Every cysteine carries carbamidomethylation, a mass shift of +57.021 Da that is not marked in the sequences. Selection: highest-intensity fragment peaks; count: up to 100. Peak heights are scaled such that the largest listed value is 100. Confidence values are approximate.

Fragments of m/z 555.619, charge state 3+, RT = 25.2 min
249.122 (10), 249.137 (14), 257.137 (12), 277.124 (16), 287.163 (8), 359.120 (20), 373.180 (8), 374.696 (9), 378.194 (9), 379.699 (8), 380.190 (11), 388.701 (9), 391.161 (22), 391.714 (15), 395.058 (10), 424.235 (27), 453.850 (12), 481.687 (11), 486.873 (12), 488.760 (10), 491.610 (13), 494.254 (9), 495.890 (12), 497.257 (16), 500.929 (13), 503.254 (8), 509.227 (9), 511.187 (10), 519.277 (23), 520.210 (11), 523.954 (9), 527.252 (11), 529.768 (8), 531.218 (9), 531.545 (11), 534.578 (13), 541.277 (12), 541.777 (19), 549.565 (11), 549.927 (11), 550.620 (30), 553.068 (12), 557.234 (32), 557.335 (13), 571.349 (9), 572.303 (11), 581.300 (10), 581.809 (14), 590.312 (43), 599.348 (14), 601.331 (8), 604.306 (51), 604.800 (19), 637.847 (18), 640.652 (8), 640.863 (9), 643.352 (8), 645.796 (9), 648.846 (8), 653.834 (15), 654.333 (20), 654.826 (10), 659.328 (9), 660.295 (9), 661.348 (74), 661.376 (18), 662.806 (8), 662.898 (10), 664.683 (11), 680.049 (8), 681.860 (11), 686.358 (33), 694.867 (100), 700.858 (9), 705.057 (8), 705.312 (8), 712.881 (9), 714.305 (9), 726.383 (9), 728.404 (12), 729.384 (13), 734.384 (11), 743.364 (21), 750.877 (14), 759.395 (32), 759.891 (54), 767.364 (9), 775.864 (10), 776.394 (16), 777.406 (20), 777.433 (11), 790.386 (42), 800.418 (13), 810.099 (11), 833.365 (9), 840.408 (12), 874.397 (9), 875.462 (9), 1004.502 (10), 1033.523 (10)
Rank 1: FENLKGSVEAATEAAK
Conf.: 99%
Mods: none | Formula: C72H117N19O26 | Theoretical neutral mass: 1663.8417 Da | Explained intensity: 38% | Bond coverage: 11 of 15 | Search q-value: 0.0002 | Order not shown by the fragments: T12-K16
Interpreted peaks:
- 519.277: y5
- 590.312: y6
- 661.348: y7
- 790.386: y8
- 488.760: y10^2
- 1033.523: y11
- 581.300: y12^2
- 637.847: y13^2
- 694.867: y14^2
- 759.395: y15^2
- 391.161: b3
- 776.394: b7
- 388.701: b7^2
- 875.462: b8
- 1004.502: b9
- 572.303: y6-H2O
- 643.352: y7-H2O
- 686.358: y14-NH3^2
- 379.699: b7-H2O^2
- 380.190: b7-NH3^2
- 529.768: b10-NH3^2
- 750.877: b15-H2O^2
- 249.122: a2
- 759.891: y15^2 M+1

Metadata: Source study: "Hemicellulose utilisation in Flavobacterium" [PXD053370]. Source species: Flavobacterium sp. F52. Cultures harvested at mid-late growth, lysed by boiling in LDS buffer, single SDS-PAGE gel band excised, reduced/alkylated, trypsin digested; nanoLC-ESI-MS/MS on Orbitrap Fusion, 60 min gradient, 25 cm column; MaxQuant LFQ. Experimental condition: material: whole cells; medium: minimal A medium with glucose. Digestion protease: trypsin. The instrument in this experiment was Orbitrap Fusion.